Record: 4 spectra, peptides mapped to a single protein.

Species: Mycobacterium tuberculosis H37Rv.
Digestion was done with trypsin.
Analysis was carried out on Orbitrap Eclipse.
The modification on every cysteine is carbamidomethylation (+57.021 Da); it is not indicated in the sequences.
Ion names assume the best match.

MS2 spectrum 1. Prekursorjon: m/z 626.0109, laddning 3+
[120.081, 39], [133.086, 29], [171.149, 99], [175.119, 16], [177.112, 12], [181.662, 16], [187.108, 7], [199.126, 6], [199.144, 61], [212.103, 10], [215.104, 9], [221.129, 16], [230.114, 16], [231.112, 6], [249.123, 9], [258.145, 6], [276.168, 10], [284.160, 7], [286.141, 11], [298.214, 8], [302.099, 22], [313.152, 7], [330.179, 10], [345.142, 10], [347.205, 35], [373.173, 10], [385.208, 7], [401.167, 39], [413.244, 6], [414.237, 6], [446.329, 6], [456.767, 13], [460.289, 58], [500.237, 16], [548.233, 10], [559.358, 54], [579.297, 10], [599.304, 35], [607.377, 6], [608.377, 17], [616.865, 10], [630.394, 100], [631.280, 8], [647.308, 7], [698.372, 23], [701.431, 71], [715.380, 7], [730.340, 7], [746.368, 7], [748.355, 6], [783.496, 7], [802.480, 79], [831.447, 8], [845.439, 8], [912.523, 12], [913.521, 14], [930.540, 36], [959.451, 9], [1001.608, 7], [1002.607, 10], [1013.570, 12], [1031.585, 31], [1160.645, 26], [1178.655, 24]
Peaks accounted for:
y(1) +R 175.119
y(2) +T 276.168
y(3) +A 347.205
y(4) +L 460.289
y(5) +V 559.358
y(6) +A 630.394
y(7) +A 701.431
y(8) +T 802.480
y(9) +Q 930.540
y(10) +T 1031.585
y(11) +F 1178.655
b(2) +VV 199.144
b(3) +V 298.214
b(4) +D 413.244
b(6) +AD 599.304
b(7) +V 698.372
b(8) +F 845.439
y(3)-NH3 330.179
y(9)-H2O 912.523
y(9)-NH3 913.521
y(9)-H2O(2+) 456.767
y(10)-H2O 1013.570
y(11)-H2O 1160.645
a(2) 171.149
VD-CO internal 187.108
TQ-H2O internal 212.103
VD internal 215.104
FT-CO internal 221.129
TQ internal 230.114
FT-H2O internal 231.112
FT internal 249.123
VDA internal 286.141
DAD internal 302.099
VVDA internal 385.208
VDAD internal 401.167
immonium F 120.081
Ranked matches:
1) VVVDADVFTQTAAVLATR - very strong

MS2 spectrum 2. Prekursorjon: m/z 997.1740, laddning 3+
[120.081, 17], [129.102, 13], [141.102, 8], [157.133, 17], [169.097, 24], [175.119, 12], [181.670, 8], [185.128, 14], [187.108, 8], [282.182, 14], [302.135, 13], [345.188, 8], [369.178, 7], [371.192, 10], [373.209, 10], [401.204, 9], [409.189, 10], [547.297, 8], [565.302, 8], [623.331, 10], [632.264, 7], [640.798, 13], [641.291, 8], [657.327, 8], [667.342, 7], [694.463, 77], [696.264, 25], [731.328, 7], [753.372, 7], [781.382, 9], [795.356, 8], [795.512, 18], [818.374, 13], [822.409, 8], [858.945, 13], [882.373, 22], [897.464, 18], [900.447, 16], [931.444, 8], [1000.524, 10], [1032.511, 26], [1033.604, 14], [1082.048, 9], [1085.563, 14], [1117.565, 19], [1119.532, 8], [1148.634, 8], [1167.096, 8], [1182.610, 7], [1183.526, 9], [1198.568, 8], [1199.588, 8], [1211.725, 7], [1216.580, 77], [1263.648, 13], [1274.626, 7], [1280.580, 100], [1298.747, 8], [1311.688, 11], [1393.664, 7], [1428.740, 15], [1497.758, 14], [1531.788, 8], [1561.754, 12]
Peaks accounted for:
y(1) +R 175.119
y(6) 694.463
y(7) +T 795.512
y(9) +TH 1033.604
y(10) +D 1148.634
y(11) +Y 1311.688
y(13) +GY 1531.788
y(15)(2+) +GQ 858.945
y(18)(2+) +SM[+15.9949]I 1032.511
y(19)(2+) +V 1082.048
y(20)(2+) +A 1117.565
y(21)(2+) +V 1167.096
y(23)(2+) +NT 1274.626
b(2) +AL 185.128
b(4) +AD 371.192
b(7) +ANT 657.327
y(20)-CH4SO(2+) 1085.563
b(16)-H2O 1497.758
a(2) 157.133
Ranked matches:
1) ALADANTVAVSM[+15.9949]IGQGYYDTHTPPVLLR - very strong

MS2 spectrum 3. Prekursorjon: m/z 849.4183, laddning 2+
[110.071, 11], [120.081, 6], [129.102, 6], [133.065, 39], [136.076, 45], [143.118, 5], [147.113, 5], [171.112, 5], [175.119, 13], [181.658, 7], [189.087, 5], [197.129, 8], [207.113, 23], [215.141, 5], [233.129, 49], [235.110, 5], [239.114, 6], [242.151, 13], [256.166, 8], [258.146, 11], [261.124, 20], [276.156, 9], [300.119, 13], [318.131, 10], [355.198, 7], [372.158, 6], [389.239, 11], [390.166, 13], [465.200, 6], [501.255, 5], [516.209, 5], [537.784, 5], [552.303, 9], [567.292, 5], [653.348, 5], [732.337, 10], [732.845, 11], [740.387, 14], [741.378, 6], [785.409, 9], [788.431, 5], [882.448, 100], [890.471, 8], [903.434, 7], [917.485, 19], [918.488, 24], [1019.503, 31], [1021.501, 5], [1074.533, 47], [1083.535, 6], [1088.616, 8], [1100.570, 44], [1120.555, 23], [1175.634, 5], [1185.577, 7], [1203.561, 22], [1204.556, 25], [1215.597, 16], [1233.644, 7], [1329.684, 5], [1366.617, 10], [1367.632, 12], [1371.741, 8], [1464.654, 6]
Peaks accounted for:
y(1) +R 175.119
y(4) +TQY 567.292
y(6) +AF 785.409
y(7) +P 882.448
y(8) +H 1019.503
y(9) +T 1120.555
y(10) +L 1233.644
b(2) +TS 189.087
b(3) +E 318.131
b(4) +F 465.200
y(8)-H2O(2+) 501.255
b(3)-H2O 300.119
immonium H 110.071
immonium F 120.081
immonium Y 136.076
Ranked matches:
1) TSEFLTHPAFTQYR - very strong

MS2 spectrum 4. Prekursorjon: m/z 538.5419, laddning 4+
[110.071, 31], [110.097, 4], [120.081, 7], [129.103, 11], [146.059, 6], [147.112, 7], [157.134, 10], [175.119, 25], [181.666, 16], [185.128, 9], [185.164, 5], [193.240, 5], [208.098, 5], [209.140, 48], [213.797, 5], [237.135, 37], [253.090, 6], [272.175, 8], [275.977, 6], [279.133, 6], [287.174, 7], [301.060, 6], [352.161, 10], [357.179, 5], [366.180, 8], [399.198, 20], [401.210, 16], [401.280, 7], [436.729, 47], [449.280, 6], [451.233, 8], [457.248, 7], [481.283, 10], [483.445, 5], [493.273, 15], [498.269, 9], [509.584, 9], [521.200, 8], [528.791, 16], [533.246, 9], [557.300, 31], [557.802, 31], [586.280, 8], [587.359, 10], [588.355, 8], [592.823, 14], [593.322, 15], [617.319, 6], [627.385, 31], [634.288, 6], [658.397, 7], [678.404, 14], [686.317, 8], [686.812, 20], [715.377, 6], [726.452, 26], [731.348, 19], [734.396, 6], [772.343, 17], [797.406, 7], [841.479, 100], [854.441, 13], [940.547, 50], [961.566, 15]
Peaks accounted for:
y(1) +K 147.112
y(3) +HD 399.198
y(4) +V 498.269
y(7) +DAL 797.406
y(8) +G 854.441
b(7)(2+) 401.210
b(8)(2+) +A 436.729
b(9)(2+) +I 493.273
b(10)(2+) +A 528.791
b(11)(2+) +G 557.300
b(12)(2+) +A 592.823
y(1)-H2O 129.103
b(2)-NH3(2+) 120.081
ALGD internal 357.179
immonium H 110.071
b(11)(2+) 13C 557.802
b(12)(2+) 13C 593.322
Ranked matches:
1) RVHAHAEAIAGALGDALVHDK - very strong
Another precursor seems to contribute: HVDVPELLR (2+), giving y(1) 175.119, b(2) 237.135, b(3) 352.161, b(4) 451.233, y(5) 627.385, y(6) 726.452, y(7) 841.479, y(8) 940.547

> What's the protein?
Probable glycine dehydrogenase (decarboxylating) (gcvP, P9WN53).

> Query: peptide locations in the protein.
ALADANTVAVSMIGQGYYDTHTPPVLLR (74-101), VVVDADVFTQTAAVLATR (173-190), RVHAHAEAIAGALGDALVHDK (363-383), TSEFLTHPAFTQYR (454-467).

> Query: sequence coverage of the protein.
Covered residues: 81/941 (9%).